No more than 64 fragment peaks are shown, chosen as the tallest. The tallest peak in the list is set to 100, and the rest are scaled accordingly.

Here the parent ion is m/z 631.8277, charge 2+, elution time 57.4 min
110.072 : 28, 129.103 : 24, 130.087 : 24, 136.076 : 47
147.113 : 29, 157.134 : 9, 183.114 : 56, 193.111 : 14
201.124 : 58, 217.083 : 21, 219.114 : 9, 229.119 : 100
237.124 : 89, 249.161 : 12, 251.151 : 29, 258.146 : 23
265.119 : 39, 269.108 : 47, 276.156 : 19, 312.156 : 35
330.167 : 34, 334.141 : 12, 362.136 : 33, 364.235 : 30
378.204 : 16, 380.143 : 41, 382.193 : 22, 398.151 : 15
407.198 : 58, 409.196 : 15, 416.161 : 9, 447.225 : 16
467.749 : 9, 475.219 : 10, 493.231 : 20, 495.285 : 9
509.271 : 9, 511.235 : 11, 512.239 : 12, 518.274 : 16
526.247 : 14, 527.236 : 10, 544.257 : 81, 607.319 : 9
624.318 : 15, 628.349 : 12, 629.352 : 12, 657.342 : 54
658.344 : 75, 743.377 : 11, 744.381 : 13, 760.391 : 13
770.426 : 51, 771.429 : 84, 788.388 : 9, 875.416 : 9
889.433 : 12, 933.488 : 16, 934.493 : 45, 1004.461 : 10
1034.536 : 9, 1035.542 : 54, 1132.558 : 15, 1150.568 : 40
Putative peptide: IDTYLLHMEK, 99%
Intensity explained: 61% | Backbone bonds with an ion: 8 of 9 | Species: Homo sapiens | Residues whose order the peaks leave open: I1-D2
Ions assigned: imm. H at 110.072, y1-H2O at 129.103, y1-NH3 at 130.087, imm. Y at 136.076, y1 at 147.113, a2 at 201.124, internal-DT at 217.083, b2 at 229.119, internal-TY-CO at 237.124, internal-LH at 251.151, y2-H2O at 258.146, internal-TY at 265.119, internal-HM at 269.108, y2 at 276.156, b3-H2O at 312.156, b3 at 330.167, internal-LLH at 364.235, internal-TYL at 378.204, internal-HME-H2O at 380.143, internal-LHM at 382.193, internal-HME at 398.151, y3 at 407.198, b4-H2O at 475.219, b4 at 493.231, internal-LHME at 511.235, y4-H2O at 526.247, y4 at 544.257, y5 at 657.342, y6 at 770.426, y7 at 933.488, y8 at 1034.536

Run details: The sample was taken from Homo sapiens. MS2 fragmentation method: HCD.